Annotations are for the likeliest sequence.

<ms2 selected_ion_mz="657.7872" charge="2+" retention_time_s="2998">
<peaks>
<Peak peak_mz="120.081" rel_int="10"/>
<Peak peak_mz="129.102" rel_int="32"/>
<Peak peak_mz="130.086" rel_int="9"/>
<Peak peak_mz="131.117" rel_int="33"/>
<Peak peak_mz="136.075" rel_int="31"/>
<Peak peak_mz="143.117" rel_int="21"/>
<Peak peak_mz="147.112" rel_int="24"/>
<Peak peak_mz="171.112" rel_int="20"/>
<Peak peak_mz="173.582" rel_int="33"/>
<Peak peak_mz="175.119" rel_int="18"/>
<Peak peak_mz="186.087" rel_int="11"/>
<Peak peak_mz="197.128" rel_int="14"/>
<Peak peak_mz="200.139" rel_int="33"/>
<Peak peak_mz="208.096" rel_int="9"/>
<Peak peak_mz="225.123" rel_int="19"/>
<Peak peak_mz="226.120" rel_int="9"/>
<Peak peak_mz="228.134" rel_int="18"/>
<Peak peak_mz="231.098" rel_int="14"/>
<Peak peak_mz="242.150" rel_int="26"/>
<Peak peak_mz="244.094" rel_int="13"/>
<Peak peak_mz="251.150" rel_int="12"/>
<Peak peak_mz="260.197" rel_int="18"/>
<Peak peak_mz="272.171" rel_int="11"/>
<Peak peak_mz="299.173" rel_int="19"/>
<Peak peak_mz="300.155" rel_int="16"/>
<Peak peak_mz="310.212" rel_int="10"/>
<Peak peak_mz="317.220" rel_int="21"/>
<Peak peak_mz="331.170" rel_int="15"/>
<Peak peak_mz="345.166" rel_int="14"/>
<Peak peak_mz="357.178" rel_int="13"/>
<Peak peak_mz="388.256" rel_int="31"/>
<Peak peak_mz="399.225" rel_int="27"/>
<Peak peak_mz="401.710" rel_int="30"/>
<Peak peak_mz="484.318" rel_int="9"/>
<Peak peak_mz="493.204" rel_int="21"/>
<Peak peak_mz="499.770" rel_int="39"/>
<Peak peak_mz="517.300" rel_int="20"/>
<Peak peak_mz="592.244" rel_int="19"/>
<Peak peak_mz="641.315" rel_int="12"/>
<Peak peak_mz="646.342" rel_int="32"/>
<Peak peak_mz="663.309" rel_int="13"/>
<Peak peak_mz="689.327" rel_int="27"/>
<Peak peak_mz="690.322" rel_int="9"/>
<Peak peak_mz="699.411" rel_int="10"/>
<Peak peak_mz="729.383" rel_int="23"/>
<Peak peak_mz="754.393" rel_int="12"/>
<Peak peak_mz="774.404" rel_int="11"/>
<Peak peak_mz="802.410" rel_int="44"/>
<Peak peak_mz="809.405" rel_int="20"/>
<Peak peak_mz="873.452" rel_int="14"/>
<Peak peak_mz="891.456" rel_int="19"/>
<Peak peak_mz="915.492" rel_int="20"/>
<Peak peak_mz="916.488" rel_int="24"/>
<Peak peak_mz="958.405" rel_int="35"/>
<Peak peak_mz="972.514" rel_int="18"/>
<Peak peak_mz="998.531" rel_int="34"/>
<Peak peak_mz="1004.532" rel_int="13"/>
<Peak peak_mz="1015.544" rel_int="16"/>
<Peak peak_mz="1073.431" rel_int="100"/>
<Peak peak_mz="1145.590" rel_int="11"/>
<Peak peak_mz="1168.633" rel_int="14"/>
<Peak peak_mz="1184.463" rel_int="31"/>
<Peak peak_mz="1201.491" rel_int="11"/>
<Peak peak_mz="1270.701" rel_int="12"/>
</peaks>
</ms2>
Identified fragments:
129.102	y1-H2O
130.086	y1-NH3
136.075	Imm-Y
147.112	y1
225.123	b2-NH3
242.150	b2
260.197	y2
317.220	y3
357.178	b3
388.256	y4
517.300	y5
592.244	y10-H2O^2
646.342	y6
809.405	y7
958.405	y8
1073.431	y9
1184.463	y10-NH3
1201.491	y10
Peptide matches: {"IQDC[+45.9877]YEEAGLK": "confident, 99%"}
Mods: methylthio (MMTS) blocking on C4; Formula: C55H87N13O20S2; Theoretical neutral mass: 1313.5632 Da; Bonds covered: 10 of 10; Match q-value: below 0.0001; Measured neutral mass: 1313.560 Da; Order not fixed by the main ion series: none

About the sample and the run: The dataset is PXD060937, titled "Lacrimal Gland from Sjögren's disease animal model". Sample source (organism): Mus musculus. The sample: material: lacrimal gland; strain: NOR/LtJ (NOD-derived); health: Sjögren's disease model (dry eye); time: 38 weeks of age; extract: urea lysate, S-Trap tryptic digest. Enzyme: trypsin. Instrument = Orbitrap Fusion ETD; fragmentation = HCD.